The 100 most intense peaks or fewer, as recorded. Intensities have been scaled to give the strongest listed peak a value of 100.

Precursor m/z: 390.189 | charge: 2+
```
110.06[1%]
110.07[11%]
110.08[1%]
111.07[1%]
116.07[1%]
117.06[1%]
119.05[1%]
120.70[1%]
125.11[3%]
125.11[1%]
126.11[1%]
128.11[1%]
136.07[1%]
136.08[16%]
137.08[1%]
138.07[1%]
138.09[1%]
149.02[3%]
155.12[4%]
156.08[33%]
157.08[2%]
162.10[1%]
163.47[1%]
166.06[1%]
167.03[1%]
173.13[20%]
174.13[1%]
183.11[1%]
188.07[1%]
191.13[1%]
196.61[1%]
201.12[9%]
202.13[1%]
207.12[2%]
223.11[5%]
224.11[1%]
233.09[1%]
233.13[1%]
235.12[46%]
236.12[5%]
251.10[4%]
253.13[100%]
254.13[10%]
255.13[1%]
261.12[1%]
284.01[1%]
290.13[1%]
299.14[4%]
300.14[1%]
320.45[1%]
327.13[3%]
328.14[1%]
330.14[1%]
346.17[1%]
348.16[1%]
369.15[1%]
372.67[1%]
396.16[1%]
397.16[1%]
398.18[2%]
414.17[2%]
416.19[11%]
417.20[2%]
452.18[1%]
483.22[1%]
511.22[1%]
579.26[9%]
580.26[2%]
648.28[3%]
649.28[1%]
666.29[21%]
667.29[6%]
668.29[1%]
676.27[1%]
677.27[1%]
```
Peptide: LSYYPH - 99%
Modifications: none
Elemental formula: C38H50N8O10
Theoretical neutral mass: 778.3650 Da
Bonds covered: 5 of 5
Stretches of unproven order: none
Annotation: 253.13 y2, 235.12 y2-H2O, 156.08 y1, 666.29 y5, 173.13 a2, 136.08 immonium Y, 416.19 y3, 110.07 immonium H, 254.13 y2 isotope, 201.12 b2, 579.26 y4, 667.29 y5 isotope, 223.11 internal-SY-CO, 236.12 y2-H2O isotope, 299.14 internal-YY-CO, 251.10 internal-SY, 327.13 internal-YY, 648.28 y5-H2O, 417.20 y3 isotope, 414.17 internal-SYY, 398.18 y3-H2O, 157.08 y1 isotope, 580.26 y4 isotope, 174.13 a2 isotope, 261.12 internal-YP, 233.13 internal-YP-CO, 396.16 internal-SYY-H2O, 290.13 y4++, 255.13 y2 2nd isotope, 668.29 y5 2nd isotope, 511.22 internal-SYYP, 137.08 immonium Y isotope, 138.07 y1-H2O, 202.13 b2 isotope, 233.09 internal-SY-H2O, 224.11 internal-SY-CO isotope, 649.28 y5-H2O isotope, 346.17 b3-H2O, 183.11 b2-H2O, 300.14 internal-YY-CO isotope, 397.16 internal-SYY-H2O isotope, 328.14 internal-YY isotope, 111.07 immonium H isotope

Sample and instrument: The sample was prepared from Homo sapiens. Fragmentation was carried out by HCD.